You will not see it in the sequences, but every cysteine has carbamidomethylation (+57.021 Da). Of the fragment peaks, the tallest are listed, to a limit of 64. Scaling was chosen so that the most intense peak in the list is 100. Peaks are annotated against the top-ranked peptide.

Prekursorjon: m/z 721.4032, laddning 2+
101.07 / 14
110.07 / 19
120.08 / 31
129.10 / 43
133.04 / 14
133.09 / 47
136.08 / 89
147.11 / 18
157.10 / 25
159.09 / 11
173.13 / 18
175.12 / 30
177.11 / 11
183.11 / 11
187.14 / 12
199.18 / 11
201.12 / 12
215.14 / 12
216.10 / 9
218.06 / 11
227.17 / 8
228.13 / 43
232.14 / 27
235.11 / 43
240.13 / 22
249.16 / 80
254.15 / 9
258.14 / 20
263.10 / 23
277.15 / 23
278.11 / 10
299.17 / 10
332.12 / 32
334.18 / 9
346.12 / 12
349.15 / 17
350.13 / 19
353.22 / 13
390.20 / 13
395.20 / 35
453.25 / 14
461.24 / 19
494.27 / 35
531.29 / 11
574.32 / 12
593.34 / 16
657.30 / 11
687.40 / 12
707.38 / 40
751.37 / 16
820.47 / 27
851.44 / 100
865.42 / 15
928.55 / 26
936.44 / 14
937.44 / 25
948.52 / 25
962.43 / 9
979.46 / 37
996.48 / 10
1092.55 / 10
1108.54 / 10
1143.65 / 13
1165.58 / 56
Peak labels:
101.07 imm(Q)
129.10 a2
147.11 y1
157.10 b2
228.13 b3
258.14 y2-H2O
299.17 b4
390.20 y4
461.24 y5
574.32 y6
687.40 y7
928.55 y10
1143.65 y12
Peptide call: GVAASQGALLLAGGEK (99%)
Mods: none; Chemical formula: C62H108N18O21; Share of listed intensity explained: 18%; Backbone bonds with an ion: 9 of 15; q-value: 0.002; Measured neutral mass: 1440.792 Da; Termini: one end was not made by the enzyme

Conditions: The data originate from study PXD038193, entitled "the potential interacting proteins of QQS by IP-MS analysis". Species of origin: Arabidopsis thaliana. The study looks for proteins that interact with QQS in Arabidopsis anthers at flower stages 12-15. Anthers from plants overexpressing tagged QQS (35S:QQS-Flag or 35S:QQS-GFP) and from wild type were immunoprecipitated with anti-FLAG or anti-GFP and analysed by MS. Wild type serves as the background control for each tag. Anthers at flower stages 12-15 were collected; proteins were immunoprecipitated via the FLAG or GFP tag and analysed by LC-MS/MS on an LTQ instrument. Recorded for this sample: material: anthers; time: flower stage 12-15; genotype: QQS overexpression (35S:QQS-Flag); extract: anti-FLAG immunoprecipitation. Protease used: trypsin. Instrument: LTQ, HCD.